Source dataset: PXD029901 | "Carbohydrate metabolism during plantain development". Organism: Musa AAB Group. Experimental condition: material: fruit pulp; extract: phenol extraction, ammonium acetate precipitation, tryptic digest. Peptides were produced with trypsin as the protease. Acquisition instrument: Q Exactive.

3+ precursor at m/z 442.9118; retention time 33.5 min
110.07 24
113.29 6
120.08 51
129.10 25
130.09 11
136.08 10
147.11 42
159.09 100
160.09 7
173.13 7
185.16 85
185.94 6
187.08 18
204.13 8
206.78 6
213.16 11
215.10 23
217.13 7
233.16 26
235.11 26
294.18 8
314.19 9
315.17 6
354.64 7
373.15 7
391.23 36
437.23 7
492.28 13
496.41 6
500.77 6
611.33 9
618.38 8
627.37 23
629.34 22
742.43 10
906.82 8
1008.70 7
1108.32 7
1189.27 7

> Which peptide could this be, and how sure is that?
IVDAWLHTPFK
Est. probability: 99%

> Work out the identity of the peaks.
110.07 imm. H
120.08 imm. F
129.10 y1-H2O
130.09 y1-NH3
147.11 y1
159.09 imm. W
160.09 imm. W 13C
185.16 a2
213.16 b2
215.10 internal-VD
294.18 y2
315.17 y5++
373.15 internal-DAW
391.23 y3
437.23 p-NH3+++
492.28 y4
611.33 y5-H2O
629.34 y5
742.43 y6